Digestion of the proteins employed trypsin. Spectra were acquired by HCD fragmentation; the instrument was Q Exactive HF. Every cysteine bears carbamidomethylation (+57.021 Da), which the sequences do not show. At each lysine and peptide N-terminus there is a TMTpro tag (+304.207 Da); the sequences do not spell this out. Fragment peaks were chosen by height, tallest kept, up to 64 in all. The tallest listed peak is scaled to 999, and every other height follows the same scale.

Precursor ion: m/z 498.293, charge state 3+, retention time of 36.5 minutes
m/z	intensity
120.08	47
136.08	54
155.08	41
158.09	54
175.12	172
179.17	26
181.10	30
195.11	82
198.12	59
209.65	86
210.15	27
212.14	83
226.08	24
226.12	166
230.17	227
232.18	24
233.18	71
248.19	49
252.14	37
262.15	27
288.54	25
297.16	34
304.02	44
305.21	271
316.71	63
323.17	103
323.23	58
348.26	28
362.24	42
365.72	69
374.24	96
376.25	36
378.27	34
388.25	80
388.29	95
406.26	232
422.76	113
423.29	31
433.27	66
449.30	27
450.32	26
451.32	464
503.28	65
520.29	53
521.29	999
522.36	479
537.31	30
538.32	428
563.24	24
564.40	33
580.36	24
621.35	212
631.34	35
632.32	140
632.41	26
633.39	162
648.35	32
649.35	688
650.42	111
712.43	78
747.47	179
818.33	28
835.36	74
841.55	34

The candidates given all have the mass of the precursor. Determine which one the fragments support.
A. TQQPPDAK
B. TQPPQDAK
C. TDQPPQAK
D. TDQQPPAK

Pick C, TDQPPQAK.

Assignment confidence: firm, 99%
Peak assignments: [(451.32, "y1 +K"), (522.36, "y2 +A"), (650.42, "y3 +Q"), (747.47, "y4 +P"), (374.24, "y4++"), (422.76, "y5++ +P"), (406.26, "b1 +T"), (521.29, "b2 +D"), (649.35, "b3 +Q"), (632.41, "y3-H2O"), (633.39, "y3-NH3"), (365.72, "y4-NH3++"), (503.28, "b2-H2O"), (631.34, "b3-H2O"), (632.32, "b3-NH3"), (378.27, "a1"), (621.35, "a3"), (195.11, "internal PP"), (198.12, "internal QP-CO"), (226.12, "internal QP"), (297.16, "internal PQA"), (323.17, "internal QPP"), (305.21, "tag ion")]